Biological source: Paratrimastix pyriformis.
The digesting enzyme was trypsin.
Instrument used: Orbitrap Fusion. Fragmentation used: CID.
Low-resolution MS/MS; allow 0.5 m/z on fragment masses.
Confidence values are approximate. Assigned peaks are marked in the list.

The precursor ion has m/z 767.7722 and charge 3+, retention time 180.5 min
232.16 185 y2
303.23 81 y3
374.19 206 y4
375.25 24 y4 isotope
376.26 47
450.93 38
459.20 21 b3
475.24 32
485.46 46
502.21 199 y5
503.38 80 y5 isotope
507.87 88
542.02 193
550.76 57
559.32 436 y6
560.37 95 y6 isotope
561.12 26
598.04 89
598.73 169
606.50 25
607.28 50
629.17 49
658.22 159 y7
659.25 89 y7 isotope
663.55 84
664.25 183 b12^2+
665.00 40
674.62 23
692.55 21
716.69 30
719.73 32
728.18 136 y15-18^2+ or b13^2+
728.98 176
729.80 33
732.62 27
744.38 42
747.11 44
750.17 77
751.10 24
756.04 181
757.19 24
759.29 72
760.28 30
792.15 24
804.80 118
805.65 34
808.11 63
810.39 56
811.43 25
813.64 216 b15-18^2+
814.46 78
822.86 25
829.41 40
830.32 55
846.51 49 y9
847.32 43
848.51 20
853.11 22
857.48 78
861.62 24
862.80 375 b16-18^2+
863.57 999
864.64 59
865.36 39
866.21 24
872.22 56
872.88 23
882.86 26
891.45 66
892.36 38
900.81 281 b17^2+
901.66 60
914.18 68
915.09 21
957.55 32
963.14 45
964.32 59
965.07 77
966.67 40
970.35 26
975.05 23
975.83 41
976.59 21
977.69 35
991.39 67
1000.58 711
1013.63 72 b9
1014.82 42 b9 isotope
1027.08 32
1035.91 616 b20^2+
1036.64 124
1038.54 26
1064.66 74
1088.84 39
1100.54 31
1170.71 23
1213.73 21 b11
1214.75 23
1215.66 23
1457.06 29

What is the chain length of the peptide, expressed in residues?
It contains 22 residues.

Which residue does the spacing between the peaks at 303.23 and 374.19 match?
The gap comes to 70.96. The residue that fits is alanine (A), residue mass 71.04.

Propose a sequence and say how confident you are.
(+229.16)-TGAGLSIALSLLESTVGQAAGR
Confidence: 0.99

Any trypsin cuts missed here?
None present.

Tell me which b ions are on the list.
b3, b9, b11, b12, b17 and b20.